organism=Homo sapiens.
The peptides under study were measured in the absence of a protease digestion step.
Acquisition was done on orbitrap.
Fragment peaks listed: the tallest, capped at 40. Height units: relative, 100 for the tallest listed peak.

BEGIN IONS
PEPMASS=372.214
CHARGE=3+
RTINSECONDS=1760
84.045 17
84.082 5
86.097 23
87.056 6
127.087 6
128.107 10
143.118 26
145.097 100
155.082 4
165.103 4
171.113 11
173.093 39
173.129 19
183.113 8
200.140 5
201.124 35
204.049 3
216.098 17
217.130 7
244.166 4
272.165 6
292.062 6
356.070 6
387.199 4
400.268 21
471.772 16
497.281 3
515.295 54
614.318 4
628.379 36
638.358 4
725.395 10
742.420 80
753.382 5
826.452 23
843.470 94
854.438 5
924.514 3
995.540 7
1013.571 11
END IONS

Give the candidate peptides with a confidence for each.
TAVTNIDRPK
Confidence: 99%

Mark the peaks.
mz,ion
84.082,imm K-NH3
86.097,imm L/I
87.056,imm N
143.118,AV-CO internal
145.097,a_2+
155.082,b_2-H2O+
171.113,AV internal
173.093,b_2+
173.129,VT-CO internal
183.113,VT-H2O internal
201.124,VT internal
216.098,TN internal
244.166,y_2+
272.165,b_3+
400.268,y_3+
471.772,y_8++
497.281,y_4-H2O+
515.295,y_4+
628.379,y_5+
725.395,y_6-NH3+
742.420,y_6+
843.470,y_7+
854.438,b_8-NH3+
1013.571,y_9+

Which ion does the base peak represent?
m/z 145.097 is identified as a_2+, representing the first 2 residues (TA), charge 1+, minus CO.

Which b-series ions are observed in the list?
b2 and b3.